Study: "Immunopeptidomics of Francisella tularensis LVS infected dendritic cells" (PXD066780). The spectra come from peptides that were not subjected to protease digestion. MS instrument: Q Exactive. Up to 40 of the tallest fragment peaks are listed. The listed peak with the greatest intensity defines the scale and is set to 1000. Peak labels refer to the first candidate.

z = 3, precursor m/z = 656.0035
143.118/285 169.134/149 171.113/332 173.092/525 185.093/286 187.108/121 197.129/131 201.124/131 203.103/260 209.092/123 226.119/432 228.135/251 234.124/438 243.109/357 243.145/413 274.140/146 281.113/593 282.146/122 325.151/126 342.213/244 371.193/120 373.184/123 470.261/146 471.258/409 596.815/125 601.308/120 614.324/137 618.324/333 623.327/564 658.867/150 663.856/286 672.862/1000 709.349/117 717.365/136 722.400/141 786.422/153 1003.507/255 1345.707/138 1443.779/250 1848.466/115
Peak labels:
| m/z | ion |
|---|---|
| 672.86 | b12²⁺ |
| 281.11 | y2 |
| 623.33 | b11²⁺ |
| 173.09 | internal TA |
| 226.12 | b2-NH3 |
| 243.15 | b2 |
| 471.26 | b4 |
| 243.11 | internal QN |
| 618.32 | b5 |
| 171.11 | internal AV |
| 185.09 | internal TT-H2O |
| 663.86 | b12-H2O²⁺ |
| 143.12 | internal AV-CO |
| 203.10 | internal TT |
| 228.14 | internal VQ |
| 1443.78 | b13 |
| 342.21 | b3 |
| 786.42 | b14²⁺ |
| 274.14 | internal TTA |
| 470.26 | internal PTTAV |
| 722.40 | b13²⁺ |
| 614.32 | b11-H2O²⁺ |
| 371.19 | internal PTTA |
Sequence: NKVEFKEPTTAVVQNFD
Confidence: very high, 99%
Mods: none
Formula: C88H136N22O29
Calculated mass: 1964.9844 Da
Mass error: +2.2 ppm
Cleavages seen: 9 of 16
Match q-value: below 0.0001
From protein: Malonyl CoA-acyl carrier protein transacylase (fabD, A0AAI8FSB1)
Residues: 217-233
Precursor neutral mass: 1964.989 Da
Residues whose order the peaks leave open: N1-K2, K6-A11, F16-D17